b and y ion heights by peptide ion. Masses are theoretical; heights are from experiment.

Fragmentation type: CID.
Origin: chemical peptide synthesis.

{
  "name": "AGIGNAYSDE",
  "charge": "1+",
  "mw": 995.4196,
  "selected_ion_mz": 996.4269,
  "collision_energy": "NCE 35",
  "ms2": [[413.214, 9, "b5"], [484.251, 13, "b6"], [513.183, 10, "y4"], [584.220, 7, "y5"], [647.315, 26, "b7"], [698.263, 9, "y6"], [734.347, 21, "b8"], [755.284, 39, "y7"], [849.374, 100, "b9"], [868.368, 30, "y8"], [925.390, 10, "y9"]]
}

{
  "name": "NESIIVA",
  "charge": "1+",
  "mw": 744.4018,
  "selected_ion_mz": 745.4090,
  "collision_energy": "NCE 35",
  "ms2": [[244.093, 5, "b2"], [331.125, 3, "b3"], [415.292, 2, "y4"], [444.209, 17, "b4"], [502.324, 2, "y5"], [557.293, 78, "b5"], [656.361, 100, "b6"]]
}

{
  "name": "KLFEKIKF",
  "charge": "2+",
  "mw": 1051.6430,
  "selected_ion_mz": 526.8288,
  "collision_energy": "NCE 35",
  "ms2": [[242.186, 6, "b2"], [294.181, 9, "y2"], [389.255, 2, "b3"], [406.239, 2, "y6++"], [407.265, 5, "y3"], [444.289, 100, "b7++"], [462.781, 7, "y7++"], [518.297, 52, "b4"], [535.360, 4, "y4"], [646.392, 16, "b5"], [664.403, 5, "y5"], [759.476, 24, "b6"], [811.471, 32, "y6"], [887.571, 3, "b7"], [924.555, 25, "y7"]]
}

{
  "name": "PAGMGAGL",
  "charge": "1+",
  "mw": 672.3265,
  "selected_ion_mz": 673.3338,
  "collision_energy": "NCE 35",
  "ms2": [[226.119, 15, "b3"], [260.160, 6, "y3"], [317.182, 20, "y4"], [357.159, 23, "b4"], [414.181, 20, "b5"], [448.222, 16, "y5"], [485.218, 100, "b6"], [505.244, 42, "y6"], [542.239, 47, "b7"], [576.281, 12, "y7"]]
}

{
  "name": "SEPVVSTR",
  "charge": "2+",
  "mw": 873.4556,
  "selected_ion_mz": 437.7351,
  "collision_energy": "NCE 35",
  "ms2": [[217.082, 15, "b2"], [329.698, 100, "y6++"], [363.199, 3, "y3"], [413.203, 1, "b4"], [462.267, 5, "y4"], [512.271, 2, "b5"], [561.336, 1, "y5"], [658.388, 37, "y6"]]
}

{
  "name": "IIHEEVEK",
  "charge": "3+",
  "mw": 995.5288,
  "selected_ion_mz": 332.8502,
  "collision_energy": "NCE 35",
  "ms2": [[147.113, 3, "y1"], [227.175, 2, "b2"], [276.155, 2, "y2"], [311.663, 3, "b5++"], [317.158, 3, "y5++"], [364.234, 4, "b3"], [375.224, 3, "y3"], [385.688, 20, "y6++"], [425.719, 2, "b7++"], [442.230, 100, "y7++"], [622.320, 1, "b5"], [633.309, 3, "y5"]]
}

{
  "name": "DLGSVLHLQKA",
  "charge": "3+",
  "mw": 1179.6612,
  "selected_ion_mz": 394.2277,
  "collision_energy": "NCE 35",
  "ms2": [[229.118, 42, "b2"], [230.150, 5, "y4++"], [355.221, 12, "y6++"], [404.756, 8, "y7++"], [448.272, 25, "y8++"], [459.293, 2, "y4"], [476.782, 100, "y9++"]]
}

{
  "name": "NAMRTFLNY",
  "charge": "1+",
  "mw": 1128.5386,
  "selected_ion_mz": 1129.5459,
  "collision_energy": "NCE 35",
  "ms2": [[409.208, 1, "y3"], [473.229, 22, "b4"], [556.277, 6, "y4"], [574.277, 7, "b5"], [657.324, 3, "y5"], [721.345, 8, "b6"], [813.425, 11, "y6"], [834.429, 23, "b7"], [944.466, 11, "y7"], [948.472, 100, "b8"], [1015.503, 11, "y8"]]
}

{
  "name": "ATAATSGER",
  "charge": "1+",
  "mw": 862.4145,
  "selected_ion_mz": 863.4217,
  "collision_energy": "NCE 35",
  "ms2": [[304.162, 12, "y2"], [315.166, 12, "b4"], [361.183, 37, "y3"], [416.214, 28, "b5"], [448.215, 65, "y4"], [503.246, 10, "b6"], [549.263, 52, "y5"], [560.267, 19, "b7"], [620.300, 65, "y6"], [689.310, 63, "b8"], [691.337, 100, "y7"], [792.385, 61, "y8"]]
}